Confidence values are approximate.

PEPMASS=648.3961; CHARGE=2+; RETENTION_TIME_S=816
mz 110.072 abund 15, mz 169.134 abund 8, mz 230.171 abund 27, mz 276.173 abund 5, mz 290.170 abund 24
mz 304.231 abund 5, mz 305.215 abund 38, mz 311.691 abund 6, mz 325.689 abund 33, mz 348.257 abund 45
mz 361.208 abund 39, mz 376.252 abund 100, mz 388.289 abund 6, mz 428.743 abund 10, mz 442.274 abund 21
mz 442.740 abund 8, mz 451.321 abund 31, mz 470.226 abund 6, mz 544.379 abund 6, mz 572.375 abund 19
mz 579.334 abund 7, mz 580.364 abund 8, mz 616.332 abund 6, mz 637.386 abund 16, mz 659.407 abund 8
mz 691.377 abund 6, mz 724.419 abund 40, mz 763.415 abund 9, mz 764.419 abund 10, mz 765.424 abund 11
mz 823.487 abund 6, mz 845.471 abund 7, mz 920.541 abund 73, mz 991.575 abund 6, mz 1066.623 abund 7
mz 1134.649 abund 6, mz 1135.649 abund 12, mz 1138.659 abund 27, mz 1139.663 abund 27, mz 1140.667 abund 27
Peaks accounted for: 305.215 [tag ion]; 348.257 [a1+]; 376.252 [b1+]; 451.321 [y1+]; 470.226 [int(PVSGE)]; 544.379 [a3+]; 572.375 [b3+]; 580.364 [y2+]; 637.386 [y3+]; 659.407 [b4+]; 724.419 [y4+]; 823.487 [y5+]; 845.471 [b6+]; 920.541 [y6+]
Sequence: (tmtpro)-APVSGEK(tmtpro) [99%]
Modifications: a TMTpro tag on the N-terminus and a TMTpro tag on K7 | Molecular formula: C45[13C]14H100N10[15N]4O17 | Calculated monoisotopic mass: 1294.7742 Da | Error: +2.7 ppm | Intensity explained: 52% | Backbone bonds with an ion: 6 of 6 | Measured neutral mass: 1294.778 Da

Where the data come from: The analysed material came from Mus musculus. Experimental condition: material: heart tissue; fraction: 31. The proteins were cleaved with trypsin. Instrument: Q Exactive HF, HCD.